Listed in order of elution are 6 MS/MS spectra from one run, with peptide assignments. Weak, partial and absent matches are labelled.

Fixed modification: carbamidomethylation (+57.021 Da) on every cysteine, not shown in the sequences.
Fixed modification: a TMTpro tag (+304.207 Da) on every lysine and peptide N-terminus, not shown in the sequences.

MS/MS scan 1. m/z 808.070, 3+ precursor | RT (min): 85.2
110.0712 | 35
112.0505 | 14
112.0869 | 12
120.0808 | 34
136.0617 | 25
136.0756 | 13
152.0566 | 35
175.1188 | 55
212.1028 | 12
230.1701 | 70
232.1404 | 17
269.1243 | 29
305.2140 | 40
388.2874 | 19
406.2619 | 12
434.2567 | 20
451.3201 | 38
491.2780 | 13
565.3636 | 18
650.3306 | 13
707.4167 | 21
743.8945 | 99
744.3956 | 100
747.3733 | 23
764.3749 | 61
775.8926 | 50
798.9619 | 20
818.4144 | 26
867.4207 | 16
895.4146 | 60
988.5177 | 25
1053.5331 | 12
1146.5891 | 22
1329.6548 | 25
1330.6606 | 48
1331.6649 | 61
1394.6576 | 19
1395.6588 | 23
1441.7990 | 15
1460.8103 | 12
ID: SEENMPGGGLSAGLASANSNVR
Assignment confidence: probable, 90%
Monoisotopic mass: 2421.1879 Da
Bonds covered: 8 of 21
Residues the ladder does not order: S1-E3, P6-L10, S11-A12, G13-L14, S16-V21
Peak identities: [(175.1188, "y1"), (747.3733, "y7"), (818.4144, "y8"), (988.5177, "y10"), (1146.5891, "y12"), (650.3306, "b3"), (764.3749, "b4"), (895.4146, "b5"), (867.4207, "a5"), (212.1028, "int PGG"), (269.1243, "int PGGG"), (112.0869, "immonium R-NH3"), (305.2140, "cleaved tag")]

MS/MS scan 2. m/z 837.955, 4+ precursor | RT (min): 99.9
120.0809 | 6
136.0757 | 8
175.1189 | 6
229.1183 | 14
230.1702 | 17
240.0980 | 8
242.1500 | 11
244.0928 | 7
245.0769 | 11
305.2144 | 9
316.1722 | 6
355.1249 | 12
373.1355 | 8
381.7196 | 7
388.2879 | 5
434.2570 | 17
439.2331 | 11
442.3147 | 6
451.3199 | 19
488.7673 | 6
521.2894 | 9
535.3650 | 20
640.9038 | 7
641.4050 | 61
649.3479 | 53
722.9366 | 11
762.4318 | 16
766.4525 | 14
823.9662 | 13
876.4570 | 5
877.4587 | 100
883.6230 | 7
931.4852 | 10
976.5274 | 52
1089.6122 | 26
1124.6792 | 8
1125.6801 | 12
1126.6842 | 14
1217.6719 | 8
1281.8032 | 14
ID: ESQIDVLQQDELDSYPDSVKK
Assignment confidence: confident, 99%
Monoisotopic mass: 3347.7918 Da
Bonds covered: 15 of 20
Residues the ladder does not order: Q9-L12, P16-D17, S18-V19
Peak identities: [(451.3199, "y1"), (883.6230, "y2"), (442.3147, "y2++"), (535.3650, "y4++"), (1281.8032, "y6"), (641.4050, "y6++"), (722.9366, "y7++"), (766.4525, "y8++"), (823.9662, "y9++"), (434.2570, "b1"), (521.2894, "b2"), (649.3479, "b3"), (762.4318, "b4"), (877.4587, "b5"), (976.5274, "b6"), (1089.6122, "b7"), (1217.6719, "b8"), (229.1183, "int ID"), (242.1500, "int QI"), (244.0928, "int QD"), (245.0769, "int DE"), (355.1249, "int QDE-H2O"), (373.1355, "int QDE"), (136.0757, "immonium Y"), (305.2144, "cleaved tag")]

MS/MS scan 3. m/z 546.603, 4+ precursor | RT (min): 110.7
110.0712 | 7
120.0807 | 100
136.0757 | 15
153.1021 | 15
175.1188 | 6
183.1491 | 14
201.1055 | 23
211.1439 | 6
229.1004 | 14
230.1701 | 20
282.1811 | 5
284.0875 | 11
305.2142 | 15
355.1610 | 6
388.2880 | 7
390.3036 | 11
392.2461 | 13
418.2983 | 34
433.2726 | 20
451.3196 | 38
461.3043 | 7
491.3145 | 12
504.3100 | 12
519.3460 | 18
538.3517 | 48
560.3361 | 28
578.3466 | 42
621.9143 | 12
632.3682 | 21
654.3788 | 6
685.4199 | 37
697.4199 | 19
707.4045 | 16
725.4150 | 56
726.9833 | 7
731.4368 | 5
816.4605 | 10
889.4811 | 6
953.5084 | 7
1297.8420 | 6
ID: QAQVPLAAVIKPLAR
Assignment confidence: probable, 90%
Monoisotopic mass: 2182.3811 Da
Bonds covered: 6 of 14
Residues the ladder does not order: P5-L6, A7-A14
Peak identities: [(175.1188, "y1"), (621.9143, "y9++"), (726.9833, "y11++"), (433.2726, "b1"), (504.3100, "b2"), (632.3682, "b3"), (731.4368, "b4"), (305.2142, "cleaved tag")]

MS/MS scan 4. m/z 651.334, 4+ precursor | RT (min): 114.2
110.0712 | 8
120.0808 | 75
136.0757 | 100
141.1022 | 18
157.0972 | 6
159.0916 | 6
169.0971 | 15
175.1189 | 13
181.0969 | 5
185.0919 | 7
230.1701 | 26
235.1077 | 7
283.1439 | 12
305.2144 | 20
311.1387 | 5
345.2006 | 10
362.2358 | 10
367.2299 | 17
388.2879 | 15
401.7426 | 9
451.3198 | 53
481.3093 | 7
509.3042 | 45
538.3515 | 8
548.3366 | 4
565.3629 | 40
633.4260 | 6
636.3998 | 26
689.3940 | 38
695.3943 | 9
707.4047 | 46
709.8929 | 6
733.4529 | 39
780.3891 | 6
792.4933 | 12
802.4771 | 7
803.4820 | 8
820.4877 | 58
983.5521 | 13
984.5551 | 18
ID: QLPFRGDEGIFEESFIEER
Assignment confidence: possible, 60%
Peak identities: [(175.1189, "y1"), (780.3891, "y6"), (120.0808, "immonium F"), (305.2144, "cleaved tag")]
Further peaks fit a co-eluting peptide: GFPTIYFSPANK (3+, m/z 650.70): y1 451.3198, b2 509.3042, y2 565.3629, y3 636.3998, b4 707.4047, y4 733.4529, b5 820.4877, b6 983.5521

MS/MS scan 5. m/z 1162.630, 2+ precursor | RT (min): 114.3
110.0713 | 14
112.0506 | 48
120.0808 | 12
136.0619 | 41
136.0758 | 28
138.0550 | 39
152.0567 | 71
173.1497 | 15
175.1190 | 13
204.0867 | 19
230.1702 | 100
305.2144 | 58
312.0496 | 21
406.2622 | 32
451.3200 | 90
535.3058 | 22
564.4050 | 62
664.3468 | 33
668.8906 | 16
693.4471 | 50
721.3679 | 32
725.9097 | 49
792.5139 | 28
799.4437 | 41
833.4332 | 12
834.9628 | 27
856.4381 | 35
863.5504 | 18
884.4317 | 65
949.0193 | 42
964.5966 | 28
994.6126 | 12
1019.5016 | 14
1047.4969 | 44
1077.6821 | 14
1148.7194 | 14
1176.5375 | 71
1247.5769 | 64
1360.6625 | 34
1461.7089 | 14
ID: TEEGYYEAITAVELK
Assignment confidence: confident, 99%
Monoisotopic mass: 2323.2444 Da
Bonds covered: 14 of 14
Residues the ladder does not order: none
Peak identities: [(451.3200, "y1"), (564.4050, "y2"), (693.4471, "y3"), (792.5139, "y4"), (863.5504, "y5"), (964.5966, "y6"), (1077.6821, "y7"), (1148.7194, "y8"), (406.2622, "b1"), (535.3058, "b2"), (664.3468, "b3"), (721.3679, "b4"), (884.4317, "b5"), (1047.4969, "b6"), (1176.5375, "b7"), (1247.5769, "b8"), (1360.6625, "b9"), (1461.7089, "b10"), (856.4381, "a5"), (1019.5016, "a6"), (136.0758, "immonium Y"), (305.2144, "cleaved tag")]

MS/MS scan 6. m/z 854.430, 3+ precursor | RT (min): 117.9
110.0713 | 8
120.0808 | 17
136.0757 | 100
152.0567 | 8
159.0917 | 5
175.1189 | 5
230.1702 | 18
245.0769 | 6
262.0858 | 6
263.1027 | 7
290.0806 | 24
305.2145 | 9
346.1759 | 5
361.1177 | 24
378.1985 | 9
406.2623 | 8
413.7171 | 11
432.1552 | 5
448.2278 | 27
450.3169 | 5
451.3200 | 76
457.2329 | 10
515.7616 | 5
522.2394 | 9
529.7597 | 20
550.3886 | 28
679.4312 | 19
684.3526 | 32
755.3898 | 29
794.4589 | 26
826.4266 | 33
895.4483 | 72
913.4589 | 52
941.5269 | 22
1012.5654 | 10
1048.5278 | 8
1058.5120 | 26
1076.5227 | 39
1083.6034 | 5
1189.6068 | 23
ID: TYDAASYICEAAFDEVK
Assignment confidence: confident, 99%
Monoisotopic mass: 2560.2653 Da
Bonds covered: 14 of 16
Residues the ladder does not order: Y2-D3, C9-E10
Peak identities: [(451.3200, "y1"), (550.3886, "y2"), (679.4312, "y3"), (794.4589, "y4"), (941.5269, "y5"), (1012.5654, "y6"), (1083.6034, "y7"), (406.2623, "b1"), (684.3526, "b3"), (755.3898, "b4"), (826.4266, "b5"), (913.4589, "b6"), (1076.5227, "b7"), (1189.6068, "b8"), (895.4483, "b6-H2O"), (1058.5120, "b7-H2O"), (1048.5278, "a7"), (245.0769, "int DE"), (262.0858, "int CE-CO"), (263.1027, "int FD"), (290.0806, "int CE"), (361.1177, "int CEA"), (432.1552, "int CEAA"), (120.0808, "immonium F"), (136.0757, "immonium Y"), (305.2145, "cleaved tag")]

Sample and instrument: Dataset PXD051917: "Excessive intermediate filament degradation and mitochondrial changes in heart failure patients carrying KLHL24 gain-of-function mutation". The origin of the sample is Homo sapiens. Cardiomyocytes were lysed in SDS, reduced, alkylated, digested with trypsin, labelled with TMTpro, pooled and split into 20 high-pH fractions. FFPE heart tissue was digested label-free. Both were run on nanoLC C18 with Orbitrap Exploris 480 DDA. The digestion used trypsin. Instrument: Orbitrap Exploris 480; fragmentation: HCD.